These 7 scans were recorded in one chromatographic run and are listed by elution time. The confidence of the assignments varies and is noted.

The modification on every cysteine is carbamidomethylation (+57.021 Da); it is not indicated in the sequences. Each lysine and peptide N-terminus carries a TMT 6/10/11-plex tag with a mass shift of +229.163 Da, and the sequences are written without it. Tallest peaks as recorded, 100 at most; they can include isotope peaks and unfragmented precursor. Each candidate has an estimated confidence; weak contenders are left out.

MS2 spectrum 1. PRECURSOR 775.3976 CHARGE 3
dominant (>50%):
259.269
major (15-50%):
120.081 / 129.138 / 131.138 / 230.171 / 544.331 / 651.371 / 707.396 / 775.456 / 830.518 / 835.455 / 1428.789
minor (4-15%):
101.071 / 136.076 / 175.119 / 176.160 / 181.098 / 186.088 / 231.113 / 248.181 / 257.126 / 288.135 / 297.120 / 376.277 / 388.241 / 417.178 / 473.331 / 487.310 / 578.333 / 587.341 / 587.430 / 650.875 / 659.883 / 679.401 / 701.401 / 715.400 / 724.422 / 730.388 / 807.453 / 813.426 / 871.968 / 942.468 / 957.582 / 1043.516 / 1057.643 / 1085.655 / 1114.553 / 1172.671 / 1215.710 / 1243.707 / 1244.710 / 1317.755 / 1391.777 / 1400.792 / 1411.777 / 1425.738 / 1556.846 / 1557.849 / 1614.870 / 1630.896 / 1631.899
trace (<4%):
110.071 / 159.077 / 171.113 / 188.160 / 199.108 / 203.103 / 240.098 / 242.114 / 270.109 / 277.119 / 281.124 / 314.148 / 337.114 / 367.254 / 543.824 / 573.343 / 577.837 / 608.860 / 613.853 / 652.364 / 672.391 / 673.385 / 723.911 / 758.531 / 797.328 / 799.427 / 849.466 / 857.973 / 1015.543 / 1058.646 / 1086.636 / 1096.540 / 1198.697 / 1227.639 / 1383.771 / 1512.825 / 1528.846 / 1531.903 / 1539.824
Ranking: {"SAVGYQPTLATEM[Oxidation]GQLQER": "75%", "other": "25%"}
Fragment ions: 175.12: y1, 730.39: y6, 388.24: b2, 487.31: b3, 544.33: b4, 707.40: b5, 835.46: b6, 813.43: y7-CH4SO, 942.47: y8-CH4SO, 1043.52: y9-CH4SO, 1114.55: y10-CH4SO, 1227.64: y11-CH4SO, 1425.74: y13-CH4SO, 1015.54: b8-H2O, 679.40: a5, 101.07: Q immonium, 136.08: Y immonium, 230.17: whole tag, 129.14: reporter ion, 131.14: reporter ion

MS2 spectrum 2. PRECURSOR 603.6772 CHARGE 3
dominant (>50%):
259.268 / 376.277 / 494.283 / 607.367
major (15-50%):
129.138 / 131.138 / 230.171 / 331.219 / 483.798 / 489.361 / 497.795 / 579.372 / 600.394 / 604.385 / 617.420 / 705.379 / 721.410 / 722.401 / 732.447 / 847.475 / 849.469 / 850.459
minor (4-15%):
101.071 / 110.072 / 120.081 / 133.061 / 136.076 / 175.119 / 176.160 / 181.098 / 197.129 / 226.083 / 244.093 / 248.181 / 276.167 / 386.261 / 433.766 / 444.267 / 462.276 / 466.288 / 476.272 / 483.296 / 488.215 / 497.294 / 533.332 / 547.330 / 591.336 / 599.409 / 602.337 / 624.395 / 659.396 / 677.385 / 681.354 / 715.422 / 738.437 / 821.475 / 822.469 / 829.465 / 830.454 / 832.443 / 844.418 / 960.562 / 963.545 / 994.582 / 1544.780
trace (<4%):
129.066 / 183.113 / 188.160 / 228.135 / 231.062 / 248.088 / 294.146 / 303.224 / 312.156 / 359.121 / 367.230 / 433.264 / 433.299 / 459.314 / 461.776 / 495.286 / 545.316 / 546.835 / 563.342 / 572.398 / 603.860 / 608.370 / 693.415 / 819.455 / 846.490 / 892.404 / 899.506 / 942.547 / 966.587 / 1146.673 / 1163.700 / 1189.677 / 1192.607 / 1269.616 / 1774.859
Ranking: {"TYINQLN[Deamidated]DQIK": "90%"}
Modified residues: deamidation on N7; Chemical formula: C75[13C]8H135N17[15N]2O25; Calculated mass: 1808.0086 Da; Precursor mass error: +0.7 ppm; Organism: Bacillus subtilis
Fragment ions: 376.28: y1, 489.36: y2, 617.42: y3, 732.45: y4, 847.48: y5, 960.56: y6, 331.22: b1, 494.28: b2, 607.37: b3, 721.41: b4, 849.47: b5, 1192.61: b8, 599.41: y3-H2O, 600.39: y3-NH3, 715.42: y4-NH3, 829.47: y5-H2O, 830.45: y5-NH3, 942.55: y6-H2O, 476.27: b2-H2O, 832.44: b5-NH3, 303.22: a1, 466.29: a2, 579.37: a3, 693.42: a4, 821.48: a5, 228.14: IN internal, 231.06: N[Deamidated]D internal, 244.09: DQ internal, 359.12: N[Deamidated]DQ internal, 101.07: Q immonium, 136.08: Y immonium, 230.17: whole tag, 129.14: reporter ion, 131.14: reporter ion, 495.29: b2 isotope, 608.37: b3 isotope

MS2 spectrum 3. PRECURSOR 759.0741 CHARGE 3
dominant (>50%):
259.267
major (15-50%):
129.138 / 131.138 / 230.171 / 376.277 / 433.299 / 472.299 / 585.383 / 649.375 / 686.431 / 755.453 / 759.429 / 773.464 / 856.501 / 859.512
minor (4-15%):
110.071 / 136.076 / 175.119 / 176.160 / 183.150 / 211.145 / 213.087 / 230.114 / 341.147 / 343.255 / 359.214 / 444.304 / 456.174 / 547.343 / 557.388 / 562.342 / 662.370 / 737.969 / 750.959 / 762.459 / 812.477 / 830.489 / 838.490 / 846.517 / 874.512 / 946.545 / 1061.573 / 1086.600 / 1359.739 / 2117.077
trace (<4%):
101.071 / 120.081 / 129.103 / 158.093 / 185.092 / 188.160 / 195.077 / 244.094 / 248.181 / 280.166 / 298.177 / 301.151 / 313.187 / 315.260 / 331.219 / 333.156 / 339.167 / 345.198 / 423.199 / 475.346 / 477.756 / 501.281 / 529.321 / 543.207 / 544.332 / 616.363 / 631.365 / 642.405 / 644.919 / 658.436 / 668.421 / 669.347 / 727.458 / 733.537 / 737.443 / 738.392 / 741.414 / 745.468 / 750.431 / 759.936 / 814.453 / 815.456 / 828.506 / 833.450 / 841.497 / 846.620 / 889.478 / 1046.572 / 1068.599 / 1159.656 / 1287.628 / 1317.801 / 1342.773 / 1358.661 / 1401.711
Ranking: {"LEITSTPN[Deamidated]QDSPLSEGK": "95%"}
Modified residues: deamidation on N8; Chemical formula: C92[13C]8H165N21[15N]2O36; Calculated mass: 2274.1997 Da; Precursor mass error: +0.4 ppm; Organism: Bacillus subtilis
Fragment ions: 376.28: y1, 433.30: y2, 562.34: y3, 649.38: y4, 762.46: y5, 859.51: y6, 946.55: y7, 1061.57: y8, 1401.71: y11, 343.26: b1, 472.30: b2, 585.38: b3, 686.43: b4, 773.46: b5, 874.51: b6, 1086.60: b8, 544.33: y3-H2O, 631.37: y4-H2O, 841.50: y6-H2O, 1287.63: y10-NH3, 668.42: b4-H2O, 755.45: b5-H2O, 856.50: b6-H2O, 315.26: a1, 444.30: a2, 557.39: a3, 658.44: a4, 745.47: a5, 846.52: a6, 183.15: PL-CO internal, 185.09: SP internal, 211.15: PL internal, 213.09: PN[Deamidated] internal, 244.09: N[Deamidated]Q internal, 280.17: SPL-H2O internal, 298.18: SPL internal, 341.15: PN[Deamidated]Q internal, 456.17: PN[Deamidated]QD internal, 543.21: PN[Deamidated]QDS internal, 101.07: Q immonium, 230.17: whole tag, 129.14: reporter ion, 131.14: reporter ion

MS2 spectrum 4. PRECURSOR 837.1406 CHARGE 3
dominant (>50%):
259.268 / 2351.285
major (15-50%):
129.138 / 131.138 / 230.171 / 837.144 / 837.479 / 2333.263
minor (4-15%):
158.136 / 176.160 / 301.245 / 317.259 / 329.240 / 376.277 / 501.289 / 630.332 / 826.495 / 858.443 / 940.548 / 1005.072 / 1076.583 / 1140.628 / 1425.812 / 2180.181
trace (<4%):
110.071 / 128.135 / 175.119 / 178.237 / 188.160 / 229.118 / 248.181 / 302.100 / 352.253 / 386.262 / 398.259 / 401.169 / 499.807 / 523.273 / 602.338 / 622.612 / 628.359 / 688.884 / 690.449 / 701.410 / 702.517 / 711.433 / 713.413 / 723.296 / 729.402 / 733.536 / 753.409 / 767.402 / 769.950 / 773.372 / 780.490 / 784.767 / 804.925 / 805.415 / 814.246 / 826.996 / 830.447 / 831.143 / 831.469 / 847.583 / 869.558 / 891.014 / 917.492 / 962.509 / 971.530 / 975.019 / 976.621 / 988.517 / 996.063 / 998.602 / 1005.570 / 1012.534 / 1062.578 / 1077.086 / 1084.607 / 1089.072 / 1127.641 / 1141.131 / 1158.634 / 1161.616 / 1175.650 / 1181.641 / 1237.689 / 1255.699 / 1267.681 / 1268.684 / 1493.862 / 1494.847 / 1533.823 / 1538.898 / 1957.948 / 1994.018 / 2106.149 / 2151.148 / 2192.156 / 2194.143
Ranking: {"VGDEVEIIGLQEENKK with a sodium ion in place of a proton (+21.982 Da); the site is not settled": "90%"}
Organism: Bacillus subtilis
Fragment ions: 376.28: y1, 733.54: y2, 847.58: y3, 976.62: y4, 1127.64: y5, 1255.70: y6, 628.36: y6(2+), 1425.81: y8, 713.41: y8(2+), 1538.90: y9, 769.95: y9(2+), 826.50: y10(2+), 891.01: y11(2+), 940.55: y12(2+), 1005.07: y13(2+), 1062.58: y14(2+), 329.24: b1, 386.26: b2, 501.29: b3, 630.33: b4, 729.40: b5, 858.44: b6, 971.53: b7, 1084.61: b8, 1237.69: y6-H2O, 996.06: y13-H2O(2+), 2106.15: y14-H2O, 301.25: a1, 602.34: a4, 701.41: a5, 830.45: a6, 831.14: parent-H2O(3+), 837.14: parent(3+), 302.10: GDE internal, 401.17: GDEV internal, 230.17: whole tag, 128.14: reporter ion, 129.14: reporter ion, 131.14: reporter ion, 827.00: y10(2+) isotope, 837.48: parent(3+) isotope, 1005.57: y13(2+) isotope

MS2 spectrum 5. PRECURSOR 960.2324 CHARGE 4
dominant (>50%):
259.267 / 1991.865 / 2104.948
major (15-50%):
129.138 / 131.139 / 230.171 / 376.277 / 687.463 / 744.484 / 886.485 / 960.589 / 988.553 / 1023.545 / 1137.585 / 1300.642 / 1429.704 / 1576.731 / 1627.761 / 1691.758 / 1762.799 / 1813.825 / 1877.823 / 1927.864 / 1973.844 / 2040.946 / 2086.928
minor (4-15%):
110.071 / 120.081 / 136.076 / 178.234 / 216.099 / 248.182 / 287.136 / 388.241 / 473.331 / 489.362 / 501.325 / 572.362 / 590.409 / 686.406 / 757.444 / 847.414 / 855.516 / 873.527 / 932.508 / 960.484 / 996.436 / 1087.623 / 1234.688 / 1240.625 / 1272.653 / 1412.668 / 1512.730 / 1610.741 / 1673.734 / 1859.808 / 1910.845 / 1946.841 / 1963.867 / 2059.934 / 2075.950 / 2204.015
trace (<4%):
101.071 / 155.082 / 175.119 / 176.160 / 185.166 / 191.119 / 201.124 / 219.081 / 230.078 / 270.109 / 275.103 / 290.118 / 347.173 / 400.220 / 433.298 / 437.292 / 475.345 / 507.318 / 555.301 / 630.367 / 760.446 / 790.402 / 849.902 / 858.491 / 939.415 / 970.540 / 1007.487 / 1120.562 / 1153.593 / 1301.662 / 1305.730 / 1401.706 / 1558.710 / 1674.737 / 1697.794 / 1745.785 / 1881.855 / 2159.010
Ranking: {"SAIANAEHNYEM[Oxidation]DAN[Deamidated]NLVISQAFVDEGPTLK via the M+1 peak": "90%"}
Modified residues: oxidation on M12 and deamidation on N15; Chemical formula: C161[13C]8H264N40[15N]2O57S; Calculated mass: 3835.8980 Da; Organism: Bacillus subtilis
Fragment ions: 376.28: y1, 489.36: y2, 590.41: y3, 687.46: y4, 744.48: y5, 873.53: y6, 988.55: y7, 1087.62: y8, 1234.69: y9, 1305.73: y10, 388.24: b2, 501.33: b3, 572.36: b4, 686.41: b5, 757.44: b6, 886.49: b7, 1023.55: b8, 1137.59: b9, 1300.64: b10, 1429.70: b11, 1576.73: b12, 1691.76: b13, 1762.80: b14, 1877.82: b15, 939.42: b15(2+), 1991.87: b16, 996.44: b16(2+), 2104.95: b17, 2204.02: b18, 855.52: y6-H2O, 970.54: y7-H2O, 1120.56: b9-NH3, 1412.67: b11-NH3, 1512.73: b12-CH4SO, 1558.71: b12-H2O, 1627.76: b13-CH4SO, 1673.73: b13-H2O, 1813.83: b15-CH4SO, 1859.81: b15-H2O, 1927.86: b16-CH4SO, 1973.84: b16-H2O, 2040.95: b17-CH4SO, 2086.93: b17-H2O, 473.33: a3, 858.49: a7, 1272.65: a10, 1401.71: a11, 1963.87: a16, 155.08: GP internal, 201.12: IS internal, 216.10: SQ internal, 230.08: N[Deamidated]N internal, 287.14: SQA internal, 347.17: QAF internal, 400.22: ISQA internal, 101.07: Q immonium, 110.07: H immonium, 120.08: F immonium, 136.08: Y immonium, 230.17: whole tag, 129.14: reporter ion, 131.14: reporter ion, 1674.74: b13-H2O isotope

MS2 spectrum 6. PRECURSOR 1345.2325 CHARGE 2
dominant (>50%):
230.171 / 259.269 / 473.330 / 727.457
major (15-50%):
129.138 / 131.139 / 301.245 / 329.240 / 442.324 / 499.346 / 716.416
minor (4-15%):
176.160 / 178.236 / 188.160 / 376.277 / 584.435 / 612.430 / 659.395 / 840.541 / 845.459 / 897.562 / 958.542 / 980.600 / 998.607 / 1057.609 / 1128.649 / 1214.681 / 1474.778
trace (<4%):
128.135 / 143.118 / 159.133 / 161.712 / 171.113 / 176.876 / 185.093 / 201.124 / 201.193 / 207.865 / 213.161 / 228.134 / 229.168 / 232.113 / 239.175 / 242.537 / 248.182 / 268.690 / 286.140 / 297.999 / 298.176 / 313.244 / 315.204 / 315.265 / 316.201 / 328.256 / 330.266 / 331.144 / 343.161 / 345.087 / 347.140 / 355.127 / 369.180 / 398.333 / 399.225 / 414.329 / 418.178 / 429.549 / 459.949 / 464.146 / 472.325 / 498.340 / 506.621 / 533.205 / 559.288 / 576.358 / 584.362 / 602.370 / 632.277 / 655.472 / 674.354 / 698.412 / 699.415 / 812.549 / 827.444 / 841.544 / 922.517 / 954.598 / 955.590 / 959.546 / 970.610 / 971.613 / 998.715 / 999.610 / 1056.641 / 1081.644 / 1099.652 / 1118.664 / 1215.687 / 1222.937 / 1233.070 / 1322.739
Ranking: {"VIGIDLGTTN[Deamidated]SCVAVLEGGEPK via the M+1 peak": "90%"}
Modified residues: deamidation on N10; Chemical formula: C111[13C]8H200N26[15N]2O39S; Calculated mass: 2687.4457 Da; Organism: Bacillus subtilis
Fragment ions: 376.28: y1, 473.33: y2, 602.37: y3, 659.40: y4, 716.42: y5, 845.46: y6, 958.54: y7, 1057.61: y8, 1128.65: y9, 1474.78: y12, 329.24: b1, 442.32: b2, 499.35: b3, 612.43: b4, 727.46: b5, 840.54: b6, 897.56: b7, 998.61: b8, 1099.65: b9, 1214.68: b10, 584.36: y3-H2O, 698.41: y5-H2O, 827.44: y6-H2O, 980.60: b8-H2O, 1081.64: b9-H2O, 301.25: a1, 414.33: a2, 584.44: a4, 812.55: a6, 970.61: a8, 143.12: IG-CO internal, 171.11: IG internal, 213.16: VL internal, 286.14: GID internal, 331.14: CVA internal, 347.14: SCV internal, 399.23: IGID internal, 418.18: SCVA internal, 464.15: TN[Deamidated]SC internal, 230.17: whole tag, 128.14: reporter ion, 129.14: reporter ion, 131.14: reporter ion, 699.42: y5-H2O isotope, 841.54: b6 isotope, 959.55: y7 isotope, 971.61: a8 isotope, 999.61: b8 isotope, 1215.69: b10 isotope

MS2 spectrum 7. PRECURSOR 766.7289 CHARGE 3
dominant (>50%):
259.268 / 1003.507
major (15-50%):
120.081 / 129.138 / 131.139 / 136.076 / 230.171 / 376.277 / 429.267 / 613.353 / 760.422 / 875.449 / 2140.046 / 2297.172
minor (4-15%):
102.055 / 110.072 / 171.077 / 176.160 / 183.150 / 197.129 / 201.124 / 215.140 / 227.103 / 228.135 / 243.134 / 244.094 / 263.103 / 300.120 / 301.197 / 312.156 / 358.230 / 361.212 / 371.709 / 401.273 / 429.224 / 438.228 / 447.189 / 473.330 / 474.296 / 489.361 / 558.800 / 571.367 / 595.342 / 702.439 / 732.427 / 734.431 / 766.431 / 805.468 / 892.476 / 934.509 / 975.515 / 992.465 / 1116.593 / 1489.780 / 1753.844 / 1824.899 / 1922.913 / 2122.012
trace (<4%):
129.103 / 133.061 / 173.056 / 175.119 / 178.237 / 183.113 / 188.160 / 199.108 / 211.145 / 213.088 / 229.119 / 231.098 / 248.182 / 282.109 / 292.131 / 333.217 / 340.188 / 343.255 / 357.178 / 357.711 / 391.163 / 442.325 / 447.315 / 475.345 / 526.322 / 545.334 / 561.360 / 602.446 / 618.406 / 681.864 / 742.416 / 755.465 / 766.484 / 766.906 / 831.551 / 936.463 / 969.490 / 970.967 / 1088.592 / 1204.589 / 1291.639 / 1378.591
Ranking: no peptide assigned

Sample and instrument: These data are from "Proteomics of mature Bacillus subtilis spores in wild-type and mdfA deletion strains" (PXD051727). The sample comes from Bacillus subtilis PY79. The sample: strain: PY79; material: mature spores; extract: high pH reversed-phase peptide fraction; fraction: 3. Cleavage enzyme: trypsin. MS/MS acquired on Orbitrap Fusion.